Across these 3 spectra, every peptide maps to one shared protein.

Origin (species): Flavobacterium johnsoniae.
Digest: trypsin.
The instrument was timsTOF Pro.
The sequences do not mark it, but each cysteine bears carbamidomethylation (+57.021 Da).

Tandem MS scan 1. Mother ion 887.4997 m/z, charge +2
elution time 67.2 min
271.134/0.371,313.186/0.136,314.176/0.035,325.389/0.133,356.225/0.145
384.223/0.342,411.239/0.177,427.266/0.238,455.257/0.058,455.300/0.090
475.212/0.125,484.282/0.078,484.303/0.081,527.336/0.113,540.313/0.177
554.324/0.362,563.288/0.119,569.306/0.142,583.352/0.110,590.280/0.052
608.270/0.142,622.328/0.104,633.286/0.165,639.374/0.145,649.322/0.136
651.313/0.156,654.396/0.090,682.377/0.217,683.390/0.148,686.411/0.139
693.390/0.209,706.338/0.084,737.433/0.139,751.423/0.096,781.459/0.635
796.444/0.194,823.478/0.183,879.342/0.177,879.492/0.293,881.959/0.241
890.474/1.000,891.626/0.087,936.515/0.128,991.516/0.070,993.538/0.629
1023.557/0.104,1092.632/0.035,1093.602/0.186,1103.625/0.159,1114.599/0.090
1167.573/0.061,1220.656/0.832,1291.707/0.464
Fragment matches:
mz,ion
751.423,y7
879.492,y8
936.515,y9
993.538,y10
1220.656,y12
1291.707,y13
823.478,y17++
384.223,b5
554.324,b7
682.377,b8
781.459,b9
1023.557,b12
654.396,a8
313.186,int GAAI
Top hit: AGAAIVAQVGGQYGTIIGK (0.99)

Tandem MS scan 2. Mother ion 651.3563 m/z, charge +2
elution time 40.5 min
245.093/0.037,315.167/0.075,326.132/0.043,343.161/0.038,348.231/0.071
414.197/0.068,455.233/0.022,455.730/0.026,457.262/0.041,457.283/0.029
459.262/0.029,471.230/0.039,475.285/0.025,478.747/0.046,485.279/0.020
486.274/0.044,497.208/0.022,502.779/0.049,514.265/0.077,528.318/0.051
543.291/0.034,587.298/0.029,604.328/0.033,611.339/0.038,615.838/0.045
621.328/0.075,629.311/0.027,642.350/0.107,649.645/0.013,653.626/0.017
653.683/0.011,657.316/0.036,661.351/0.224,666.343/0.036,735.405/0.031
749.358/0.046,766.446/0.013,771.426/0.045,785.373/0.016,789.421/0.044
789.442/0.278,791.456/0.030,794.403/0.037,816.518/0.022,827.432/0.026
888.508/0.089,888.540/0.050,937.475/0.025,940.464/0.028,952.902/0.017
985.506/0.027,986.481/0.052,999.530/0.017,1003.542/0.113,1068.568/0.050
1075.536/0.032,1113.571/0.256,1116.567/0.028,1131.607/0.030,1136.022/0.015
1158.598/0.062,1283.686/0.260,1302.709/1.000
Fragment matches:
mz,ion
475.285,y4
604.328,y5
661.351,y6
789.442,y7
888.508,y8
1003.542,y9
1131.607,y10
615.838,y11++
414.197,b4
827.432,b8
1068.568,b10
457.283,y4-H2O
587.298,y5-NH3
771.426,y7-H2O
1113.571,y10-H2O
937.475,b9-H2O
642.350,precursor-H2O++
315.167,int KGE
343.161,int VQD
Top hit: AVQDVKGEQLSK (0.99)

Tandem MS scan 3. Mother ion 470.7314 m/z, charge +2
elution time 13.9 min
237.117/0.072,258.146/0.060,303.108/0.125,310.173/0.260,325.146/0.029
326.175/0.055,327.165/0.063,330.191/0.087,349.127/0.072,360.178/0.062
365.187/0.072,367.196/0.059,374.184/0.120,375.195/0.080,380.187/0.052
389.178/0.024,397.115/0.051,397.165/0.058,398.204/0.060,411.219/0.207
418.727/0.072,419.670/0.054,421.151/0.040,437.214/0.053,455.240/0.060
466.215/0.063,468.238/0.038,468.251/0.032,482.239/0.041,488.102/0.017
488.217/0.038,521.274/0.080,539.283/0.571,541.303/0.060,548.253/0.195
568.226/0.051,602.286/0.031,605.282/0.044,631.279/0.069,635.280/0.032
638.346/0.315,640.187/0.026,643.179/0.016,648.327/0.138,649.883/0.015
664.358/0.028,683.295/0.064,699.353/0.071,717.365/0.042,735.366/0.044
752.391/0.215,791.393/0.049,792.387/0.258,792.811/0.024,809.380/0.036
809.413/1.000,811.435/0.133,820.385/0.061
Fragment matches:
mz,ion
310.173,y2
411.219,y3
468.251,y4
539.283,y5
638.346,y6
752.391,y7
809.413,y8
303.108,b3
631.279,b7
521.274,y5-H2O
735.366,y7-NH3
791.393,y8-H2O
792.387,y8-NH3
Top hit: MGNVAGTYK (0.99)

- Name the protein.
  TonB-linked outer membrane protein, SusC/RagA family (SAMN05444388_10231, A0A1M5IDF3).

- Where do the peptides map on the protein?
  AVQDVKGEQLSK (115-126), MGNVAGTYK (470-478), AGAAIVAQVGGQYGTIIGK (807-825).

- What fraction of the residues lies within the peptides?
  Of 1058 residues, they cover 40 (4%).